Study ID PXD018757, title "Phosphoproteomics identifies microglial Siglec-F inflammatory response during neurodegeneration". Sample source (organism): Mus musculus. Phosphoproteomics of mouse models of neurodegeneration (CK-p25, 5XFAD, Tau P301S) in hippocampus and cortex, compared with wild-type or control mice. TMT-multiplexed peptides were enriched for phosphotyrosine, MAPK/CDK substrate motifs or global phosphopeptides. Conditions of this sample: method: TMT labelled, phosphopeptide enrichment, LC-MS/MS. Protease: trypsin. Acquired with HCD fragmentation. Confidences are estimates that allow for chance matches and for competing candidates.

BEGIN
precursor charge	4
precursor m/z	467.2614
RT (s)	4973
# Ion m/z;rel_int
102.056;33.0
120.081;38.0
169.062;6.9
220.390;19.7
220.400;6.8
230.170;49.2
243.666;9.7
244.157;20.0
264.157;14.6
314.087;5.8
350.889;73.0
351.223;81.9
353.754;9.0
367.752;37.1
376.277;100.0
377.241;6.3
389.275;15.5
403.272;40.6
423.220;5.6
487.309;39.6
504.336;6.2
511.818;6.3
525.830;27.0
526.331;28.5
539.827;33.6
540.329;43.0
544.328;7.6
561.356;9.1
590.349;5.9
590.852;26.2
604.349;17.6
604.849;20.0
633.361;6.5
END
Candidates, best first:
#1 [TMT6plex]-FK[TMT6plex]AFS[Phospho]GEGQK[TMT6plex] (99%)
Modifications: a TMT 6/10/11-plex tag on the N-terminus, a TMT 6/10/11-plex tag on K2, phosphorylation on S5 and a TMT 6/10/11-plex tag on K10
Molecular formula: C74[13C]12H136N16[15N]3O24P
Calculated monoisotopic mass: 1865.0057 Da
Precursor error: +5.8 ppm
Explained intensity: 59%
Backbone bonds with an ion: 6 of 9
Protein match: UBX domain-containing protein 2B (Ubxn2b, Q0KL01)
Residues: 212-221
Taxon: Mus musculus
Fragment matches:
- imm E, 102.056
- imm F, 120.081
- intact tag, 230.170
- y2-NH3++, 244.157
- b2++, 367.752
- y1+, 376.277
- b1+, 377.241
- b3++, 403.272
- y2-NH3+, 487.309
- y2+, 504.336
- b6-H3PO4++, 539.827
- b6-H3PO4++ 13C, 540.329
- y3-NH3+, 544.328
- y3+, 561.356
- b7-H3PO4++, 604.349
- b7-H3PO4++ 13C, 604.849